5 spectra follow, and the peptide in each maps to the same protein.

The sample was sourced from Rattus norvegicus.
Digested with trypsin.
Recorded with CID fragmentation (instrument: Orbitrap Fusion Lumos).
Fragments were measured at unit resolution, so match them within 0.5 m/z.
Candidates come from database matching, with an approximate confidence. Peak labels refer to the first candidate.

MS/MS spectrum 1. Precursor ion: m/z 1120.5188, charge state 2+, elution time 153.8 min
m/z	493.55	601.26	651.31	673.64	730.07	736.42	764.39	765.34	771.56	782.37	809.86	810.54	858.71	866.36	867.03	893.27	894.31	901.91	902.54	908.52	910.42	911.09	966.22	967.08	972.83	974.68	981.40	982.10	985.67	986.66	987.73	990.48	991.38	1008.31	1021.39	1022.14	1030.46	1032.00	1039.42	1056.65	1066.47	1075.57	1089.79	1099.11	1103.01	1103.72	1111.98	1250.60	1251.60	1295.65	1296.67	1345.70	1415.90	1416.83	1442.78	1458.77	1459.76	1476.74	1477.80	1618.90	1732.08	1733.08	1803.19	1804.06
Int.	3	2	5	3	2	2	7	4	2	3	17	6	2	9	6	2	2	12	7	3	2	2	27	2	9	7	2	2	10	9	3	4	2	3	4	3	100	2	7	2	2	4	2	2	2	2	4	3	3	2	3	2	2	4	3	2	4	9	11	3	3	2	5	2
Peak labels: y6 (782.37); y10 (1250.60); y12 +PE (1476.74); b3 +(+229.16)-C(+57.02)C(+57.02)T (651.31); b6 +LPE (990.48); b9 +AQR (1345.70); b14(2+) (972.83); b15(2+) +D (1030.46); y12-NH3 (1459.76); a4 (736.42); b6 isotope (991.38)
Sequence: (+229.16)-C(+57.02)C(+57.02)TLPEAQRLPC(+57.02)VEDY, 98%

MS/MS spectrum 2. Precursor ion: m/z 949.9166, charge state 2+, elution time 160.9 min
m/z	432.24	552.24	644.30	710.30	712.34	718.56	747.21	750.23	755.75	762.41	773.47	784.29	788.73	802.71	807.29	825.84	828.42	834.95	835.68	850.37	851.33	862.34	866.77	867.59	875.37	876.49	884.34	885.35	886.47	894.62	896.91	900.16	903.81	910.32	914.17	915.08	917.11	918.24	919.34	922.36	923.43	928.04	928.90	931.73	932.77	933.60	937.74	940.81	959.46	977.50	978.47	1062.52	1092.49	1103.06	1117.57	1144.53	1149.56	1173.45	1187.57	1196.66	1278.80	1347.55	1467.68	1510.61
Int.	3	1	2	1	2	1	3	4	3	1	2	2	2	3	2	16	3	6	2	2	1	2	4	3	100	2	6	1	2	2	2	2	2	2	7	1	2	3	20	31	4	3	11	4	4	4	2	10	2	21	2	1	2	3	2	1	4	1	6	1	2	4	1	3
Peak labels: y6 (712.34); y9 +PPA (977.50); y11 +GD (1149.56); b4 (750.23); b5 +G (807.29); b6 +D (922.36); b9 +PPA (1187.57); b10 +C(+57.02) (1347.55); b11 +Y (1510.61); y9-H2O (959.46); prec-H2O(2+) (940.81); b6 isotope (923.43); y9 isotope (978.47)
Sequence: (+229.16)-C(+57.02)C(+57.02)AEGDPPAC(+57.02)YGTVL, 99%

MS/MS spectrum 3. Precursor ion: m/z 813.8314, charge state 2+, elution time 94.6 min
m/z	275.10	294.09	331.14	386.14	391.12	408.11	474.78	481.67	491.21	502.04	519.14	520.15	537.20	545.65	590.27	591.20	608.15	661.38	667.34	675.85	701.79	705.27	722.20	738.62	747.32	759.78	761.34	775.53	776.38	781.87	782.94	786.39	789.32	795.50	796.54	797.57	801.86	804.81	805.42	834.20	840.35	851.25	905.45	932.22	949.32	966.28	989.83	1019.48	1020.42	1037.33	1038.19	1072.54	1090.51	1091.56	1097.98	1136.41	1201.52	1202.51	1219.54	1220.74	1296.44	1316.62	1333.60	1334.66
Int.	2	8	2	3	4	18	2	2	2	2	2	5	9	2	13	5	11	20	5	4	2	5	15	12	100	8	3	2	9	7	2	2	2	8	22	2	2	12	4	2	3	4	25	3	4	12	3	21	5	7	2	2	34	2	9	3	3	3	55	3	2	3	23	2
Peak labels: y2 +C(+57.02)D (294.09); y3 +N (408.11); y4 +E (537.20); y5 +A (608.15); y6 +N (722.20); y7 +E (851.25); y8 +D (966.28); y9 +A (1037.33); y10 +V (1136.41); y11 +C(+57.02) (1296.44); b1 +(+229.16)-T (331.14); b2 +C(+57.02) (491.21); b3 +V (590.27); b4 +A (661.38); b5 +D (776.38); b6 +E (905.45); b7 +N (1019.48); b8 +A (1090.51); b9 +E (1219.54); b10 +N (1333.60); y3-NH3 (391.12); y4-H2O (519.14); y4-NH3 (520.15); y6-NH3 (705.27); y8-NH3 (949.32); b8-H2O (1072.54); b9-H2O (1201.52); b10-NH3 (1316.62); prec-H2O(2+) (804.81); y9 isotope (1038.19); b8 isotope (1091.56); b10 isotope (1334.66)
Sequence: (+229.16)-TC(+57.02)VADENAENC(+57.02)D, 99%

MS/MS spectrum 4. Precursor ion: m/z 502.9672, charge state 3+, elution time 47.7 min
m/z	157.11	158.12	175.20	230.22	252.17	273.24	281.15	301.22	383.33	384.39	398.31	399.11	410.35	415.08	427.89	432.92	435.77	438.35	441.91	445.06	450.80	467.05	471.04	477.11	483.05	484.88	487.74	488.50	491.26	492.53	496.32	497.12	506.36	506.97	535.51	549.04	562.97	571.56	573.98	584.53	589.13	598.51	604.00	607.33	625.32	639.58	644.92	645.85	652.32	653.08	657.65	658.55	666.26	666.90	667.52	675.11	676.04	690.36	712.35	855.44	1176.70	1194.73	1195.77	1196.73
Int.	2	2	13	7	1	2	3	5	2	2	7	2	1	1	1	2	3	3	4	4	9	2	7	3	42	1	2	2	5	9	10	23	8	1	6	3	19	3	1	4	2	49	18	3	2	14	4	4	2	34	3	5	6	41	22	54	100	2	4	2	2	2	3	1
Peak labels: y1 +R (175.20); y3 +AH (383.33); y4 +I (496.32); y5 +E (625.32); y6 +S (712.35); y7(2+) +K(+229.16) (535.51); y8(2+) +H (604.00); b1 +(+229.16)-A (301.22); b2 +H (438.35); b3(2+) +K(+229.16) (398.31); b4(2+) +S (441.91); b5(2+) +E (506.36); b6(2+) +I (562.97); b7 +A (1195.77); b7(2+) (598.51); b8(2+) +H (666.90); y5-H2O (607.33); a1 (273.24); prec-H2O(3+) (497.12); b7 isotope (1196.73)
Sequence: (+229.16)-AHK(+229.16)SEIAHR, 99%

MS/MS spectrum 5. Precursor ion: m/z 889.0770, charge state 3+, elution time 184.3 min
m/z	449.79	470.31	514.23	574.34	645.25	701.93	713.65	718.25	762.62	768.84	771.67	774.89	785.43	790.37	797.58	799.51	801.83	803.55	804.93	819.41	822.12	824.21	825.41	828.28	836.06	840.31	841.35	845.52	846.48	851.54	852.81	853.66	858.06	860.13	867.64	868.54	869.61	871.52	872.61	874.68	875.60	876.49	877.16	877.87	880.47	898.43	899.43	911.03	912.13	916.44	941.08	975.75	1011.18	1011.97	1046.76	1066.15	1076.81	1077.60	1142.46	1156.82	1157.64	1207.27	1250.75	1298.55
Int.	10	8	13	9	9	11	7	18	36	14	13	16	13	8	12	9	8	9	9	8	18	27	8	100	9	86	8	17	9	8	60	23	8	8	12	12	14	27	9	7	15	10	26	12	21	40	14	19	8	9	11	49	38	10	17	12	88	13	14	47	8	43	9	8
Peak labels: y4 (514.23); y5 +M (645.25); y7 +EA (845.52); y8 +A (916.44); y10 +PE (1142.46); y11 +R (1298.55); y12(2+) +Q (713.65); y14(2+) +PF (836.06); y16(2+) +LP (941.08); y18(2+) +PN (1046.76); b3 +(+229.16)-DDN (574.34); b5 +PN (785.43); b6 +L (898.43); b11(2+) (762.62); b14(2+) +PEA (911.03); b15(2+) +E (975.75); b16(2+) +A (1011.18); b17(2+) +M (1076.81); b18(2+) +C(+57.02) (1156.82); b19(2+) +T (1207.27); b20(2+) +S (1250.75); b6-H2O (880.47); b13(2+) or y15-H2O(2+) (875.60); y7 isotope (846.48); b6 isotope (899.43)
Sequence: (+229.16)-DDNPNLPPFQRPEAEAMC(+57.02)TSF, 99%

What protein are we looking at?
Albumin (Alb, P02770).

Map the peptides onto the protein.
AHKSEIAHR (26-34), TCVADENAENCD (76-87), DDNPNLPPFQRPEAEAMCTSF (131-151), CCAEGDPPACYGTVL (384-398), CCTLPEAQRLPCVEDY (461-476).

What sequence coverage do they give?
Out of 608 residues, 73; that is 12%.